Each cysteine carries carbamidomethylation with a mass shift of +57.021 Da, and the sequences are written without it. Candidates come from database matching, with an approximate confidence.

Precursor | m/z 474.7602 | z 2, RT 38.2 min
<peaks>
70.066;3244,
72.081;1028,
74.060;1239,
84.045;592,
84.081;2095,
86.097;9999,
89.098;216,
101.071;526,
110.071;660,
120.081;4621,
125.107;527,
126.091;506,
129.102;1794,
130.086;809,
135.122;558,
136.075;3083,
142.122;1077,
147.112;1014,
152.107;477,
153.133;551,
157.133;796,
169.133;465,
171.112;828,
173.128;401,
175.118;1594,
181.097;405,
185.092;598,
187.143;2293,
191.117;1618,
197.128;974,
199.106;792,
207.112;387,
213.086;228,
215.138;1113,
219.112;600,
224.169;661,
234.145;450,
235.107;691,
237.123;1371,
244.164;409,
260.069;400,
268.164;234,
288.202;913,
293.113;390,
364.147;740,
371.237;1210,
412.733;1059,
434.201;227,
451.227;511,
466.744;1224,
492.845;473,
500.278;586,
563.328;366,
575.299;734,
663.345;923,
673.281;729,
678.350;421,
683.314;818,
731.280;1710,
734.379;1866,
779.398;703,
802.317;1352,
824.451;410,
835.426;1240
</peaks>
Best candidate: LTAYEFAK(+6) (confidence 99%)
PTMs: a heavy SILAC label on K8; Formula: C39[13C]6H67N9O13; Mass error: -0.1 ppm; Backbone bonds with an ion: 7 of 7; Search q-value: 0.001; Neutral mass: 947.506 Da; Stretches of unproven order: none
Matched peaks: 153.133 (y1+), 224.169 (y2+), 371.237 (y3+), 500.278 (y4+), 663.345 (y5+), 734.379 (y6+), 835.426 (y7+), 215.138 (b2+), 135.122 (y1-H2O+), 197.128 (b2-H2O+), 268.164 (b3-H2O+), 187.143 (a2+), 191.117 (FA-CO internal), 207.112 (AY-CO internal), 219.112 (FA internal), 235.107 (AY internal), 293.113 (YE internal), 364.147 (AYE internal), 74.060 (Imm-T), 84.045 (Imm-E-H2O), 86.097 (Imm-L/I), 120.081 (Imm-F), 136.075 (Imm-Y)

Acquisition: The material is from Mus musculus. Experimental condition: medium: heavy lysine (13C6-lysine) diet. Digestion protease: trypsin. Acquired on Q Exactive with HCD.